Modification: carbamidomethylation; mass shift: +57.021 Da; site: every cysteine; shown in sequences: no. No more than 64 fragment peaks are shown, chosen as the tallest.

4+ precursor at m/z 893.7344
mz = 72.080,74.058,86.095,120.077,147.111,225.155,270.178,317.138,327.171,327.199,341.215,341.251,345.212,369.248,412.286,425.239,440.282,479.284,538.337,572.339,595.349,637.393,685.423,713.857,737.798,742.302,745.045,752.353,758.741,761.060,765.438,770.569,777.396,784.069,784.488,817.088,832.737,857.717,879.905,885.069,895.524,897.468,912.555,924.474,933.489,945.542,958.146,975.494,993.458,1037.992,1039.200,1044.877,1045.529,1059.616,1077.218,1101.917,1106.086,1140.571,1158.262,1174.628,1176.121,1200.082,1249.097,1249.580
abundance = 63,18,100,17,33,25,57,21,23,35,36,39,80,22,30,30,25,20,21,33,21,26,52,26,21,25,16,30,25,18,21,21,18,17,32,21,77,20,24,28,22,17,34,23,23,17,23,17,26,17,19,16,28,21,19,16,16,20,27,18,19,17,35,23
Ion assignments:
y1: 147.111
y3: 345.212
y5: 572.339
y6: 685.423
y7: 784.488
y8: 912.555
y9: 1059.616
y22++: 1200.082
b3: 270.178
b4: 369.248
b5: 440.282
b8: 765.438
y3-H2O: 327.199
y8-NH3: 895.524
a4: 341.251
int(QVL): 341.215
int(PIDV): 425.239
int(PIDVIV): 637.393
immonium V: 72.080
immonium L/I: 86.095
Peptide: VGLVAPIDVIVPPGNTGLDPSQTSFFQVLNIPTK, carrying a potassium ion in place of a proton (+37.956 Da) at an undetermined site
Chance of being right: 40%

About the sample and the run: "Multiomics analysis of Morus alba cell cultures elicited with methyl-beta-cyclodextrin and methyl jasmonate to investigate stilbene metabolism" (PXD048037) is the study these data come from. Organism(s): Morus alba. Experimental condition: material: suspension culture cells; extract: total protein, phenol extraction, tryptic digest. For digestion, trypsin was used. Note that the data were acquired on 6550 iFunnel Q-TOF LC/MS with CID fragmentation.